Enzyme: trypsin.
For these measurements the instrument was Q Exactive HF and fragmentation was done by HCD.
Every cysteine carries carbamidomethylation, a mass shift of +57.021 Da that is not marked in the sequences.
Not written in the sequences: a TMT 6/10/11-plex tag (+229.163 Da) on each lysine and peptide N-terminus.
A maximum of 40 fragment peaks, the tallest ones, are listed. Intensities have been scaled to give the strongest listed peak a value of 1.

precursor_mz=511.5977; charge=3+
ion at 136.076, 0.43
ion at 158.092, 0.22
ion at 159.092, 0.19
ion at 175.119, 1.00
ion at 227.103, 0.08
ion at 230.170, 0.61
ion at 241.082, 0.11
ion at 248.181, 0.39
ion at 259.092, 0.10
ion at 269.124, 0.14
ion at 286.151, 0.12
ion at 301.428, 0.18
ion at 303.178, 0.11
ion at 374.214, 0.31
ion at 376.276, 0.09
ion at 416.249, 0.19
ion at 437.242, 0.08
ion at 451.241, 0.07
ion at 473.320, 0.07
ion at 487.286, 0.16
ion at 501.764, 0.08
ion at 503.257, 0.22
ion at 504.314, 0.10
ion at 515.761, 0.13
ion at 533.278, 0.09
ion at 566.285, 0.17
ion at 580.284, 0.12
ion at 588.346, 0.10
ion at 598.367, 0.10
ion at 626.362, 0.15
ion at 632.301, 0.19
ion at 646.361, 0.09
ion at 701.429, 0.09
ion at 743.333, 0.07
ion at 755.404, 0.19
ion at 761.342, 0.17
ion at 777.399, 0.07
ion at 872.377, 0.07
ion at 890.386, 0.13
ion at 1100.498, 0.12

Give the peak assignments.
175.119	y1
303.178	y2
374.214	y3
503.257	y4
632.301	y5
761.342	y6
890.386	y7
416.249	b1
487.286	b2
451.241	b5++
515.761	b6++
580.284	b7++
158.092	y1-NH3
286.151	y2-NH3
743.333	y6-H2O
872.377	y7-H2O
1100.498	y9-NH3
626.362	b3-NH3
755.404	b4-NH3
241.082	internal EE-H2O
259.092	internal EE
159.092	imm. W
230.170	cleaved tag

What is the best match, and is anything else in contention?
WAREEEEAQR
How sure: 0.90